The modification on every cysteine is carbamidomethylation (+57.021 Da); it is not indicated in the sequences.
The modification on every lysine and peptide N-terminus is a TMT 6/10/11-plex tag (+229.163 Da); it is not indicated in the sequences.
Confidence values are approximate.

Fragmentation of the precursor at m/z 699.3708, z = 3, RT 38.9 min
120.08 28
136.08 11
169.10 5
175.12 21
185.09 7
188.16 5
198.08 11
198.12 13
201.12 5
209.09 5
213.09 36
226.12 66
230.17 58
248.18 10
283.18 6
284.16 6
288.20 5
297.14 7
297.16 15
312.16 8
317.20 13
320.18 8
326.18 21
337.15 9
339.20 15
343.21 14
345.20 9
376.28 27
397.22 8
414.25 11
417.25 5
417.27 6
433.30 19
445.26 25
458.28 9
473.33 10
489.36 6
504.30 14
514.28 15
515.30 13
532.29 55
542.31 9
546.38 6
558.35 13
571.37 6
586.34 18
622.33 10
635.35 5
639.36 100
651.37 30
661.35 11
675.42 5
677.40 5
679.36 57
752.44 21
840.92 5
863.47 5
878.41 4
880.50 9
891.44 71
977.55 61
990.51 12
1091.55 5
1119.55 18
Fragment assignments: 120.08 immonium F, 169.10 internal-AP, 175.12 y1, 185.09 internal-PD-CO, 198.12 internal-PQ-CO, 213.09 internal-PD, 226.12 internal-PQ, 230.17 whole tag, 297.16 internal-PQA, 312.16 internal-PDV, 317.20 b1, 320.18 y6²⁺, 326.18 y3-NH3, 339.20 internal-PQL, 343.21 y3, 397.22 y4-NH3, 414.25 y4, 417.27 a2, 445.26 b2, 504.30 a3, 514.28 b3-H2O, 532.29 b3, 542.31 y5, 622.33 y6-NH3, 635.35 internal-PQLPQA, 639.36 y6, 651.37 a4, 661.35 b4-H2O, 679.36 b4, 752.44 y7, 863.47 y8-NH3, 880.50 y8, 891.44 b6, 977.55 y9, 990.51 b7, 1091.55 a8, 1119.55 b8
Suggested sequence: SQSFPDVEPQLPQAPAR
Reliability: 99%
Mods: only the fixed ones; Chemical formula: C90[13C]4H147N24[15N]O29; Monoisotopic mass: 2095.0901 Da; Error: +0.2 ppm; Matched intensity: 78%; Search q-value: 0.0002; From protein: Tensin 1 (Tns1, A0A8I6A656); Location: 792-808; Organism: Rattus norvegicus; Residues the ladder does not order: P5-D6, P15-A16

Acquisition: The sample was obtained from Rattus norvegicus. Sample conditions: material: whole brain. Digestion of the proteins employed trypsin. MS2 spectra: HCD, acquired on Orbitrap Fusion.